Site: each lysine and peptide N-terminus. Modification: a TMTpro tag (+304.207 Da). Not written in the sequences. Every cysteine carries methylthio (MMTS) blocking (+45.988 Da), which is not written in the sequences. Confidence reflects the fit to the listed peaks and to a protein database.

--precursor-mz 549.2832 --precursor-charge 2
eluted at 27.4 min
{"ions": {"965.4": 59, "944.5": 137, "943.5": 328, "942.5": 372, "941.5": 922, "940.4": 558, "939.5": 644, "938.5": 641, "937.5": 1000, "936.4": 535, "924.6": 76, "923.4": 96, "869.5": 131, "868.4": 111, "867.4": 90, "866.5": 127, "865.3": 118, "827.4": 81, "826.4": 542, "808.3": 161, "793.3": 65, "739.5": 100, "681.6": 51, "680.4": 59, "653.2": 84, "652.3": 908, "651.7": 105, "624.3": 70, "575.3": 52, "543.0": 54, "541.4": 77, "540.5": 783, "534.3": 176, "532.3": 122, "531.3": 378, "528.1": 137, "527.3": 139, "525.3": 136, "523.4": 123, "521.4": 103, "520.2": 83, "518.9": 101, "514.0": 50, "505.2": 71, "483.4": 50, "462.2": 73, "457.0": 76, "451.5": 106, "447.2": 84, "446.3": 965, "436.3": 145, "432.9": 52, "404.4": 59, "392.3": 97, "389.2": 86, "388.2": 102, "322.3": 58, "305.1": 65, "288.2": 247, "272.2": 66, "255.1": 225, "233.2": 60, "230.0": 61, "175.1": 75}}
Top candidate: SMESSPR - secure, 98%
Formula: C38[13C]7H77N11[15N]2O16S | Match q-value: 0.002 | Measured neutral mass: 1096.552 Da
Annotation:
446.3	y4+
652.3	b3+
540.5	precursor-H2O++
826.4	b5+
288.2	y5++
808.3	b5-H2O+
523.4	b2+
739.5	b4+
392.3	b1+
923.4	b6+
653.2	b3+ M+1
447.2	y4+ M+1
827.4	b5+ M+1
175.1	y1+
505.2	b2-H2O+
624.3	a3+
272.2	y2+
575.3	y5+

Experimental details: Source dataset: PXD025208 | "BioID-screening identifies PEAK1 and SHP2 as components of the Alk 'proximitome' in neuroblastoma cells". Taxonomy: Homo sapiens. Digested with trypsin. Fragmentation: CID; instrument: Orbitrap Fusion Lumos. Fragment tolerance: 0.5 m/z.